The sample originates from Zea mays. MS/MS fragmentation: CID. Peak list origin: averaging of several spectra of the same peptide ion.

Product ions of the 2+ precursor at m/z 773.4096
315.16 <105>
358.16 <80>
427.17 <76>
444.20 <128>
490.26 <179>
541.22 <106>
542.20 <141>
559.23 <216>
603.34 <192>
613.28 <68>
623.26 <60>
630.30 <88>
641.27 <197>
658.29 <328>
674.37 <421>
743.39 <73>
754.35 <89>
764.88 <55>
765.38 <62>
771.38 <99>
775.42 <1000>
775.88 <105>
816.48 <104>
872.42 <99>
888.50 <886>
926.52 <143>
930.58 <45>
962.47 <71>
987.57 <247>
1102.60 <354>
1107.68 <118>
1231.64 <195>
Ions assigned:
ion	m/z
y4	490.26
y5	603.34
y6	674.37
y7	775.42
y8	888.50
y9	987.57
y10	1102.60
y11	1231.64
b3	315.16
b4	444.20
b5	559.23
b6	658.29
b7	771.38
b8	872.42
b4-NH3	427.17
b5-H2O	541.22
b5-NH3	542.20
b6-NH3	641.27
b7-NH3	754.35
a6	630.30
a7	743.39
prec-NH3²⁺	764.88
internal-LED	358.16
prec-NH3²⁺ 13C	765.38
Match: SNLEDVITAIDLSR - 0.99
Modified residues: none; Matched intensity: 88%; Cleavages seen: 8 of 13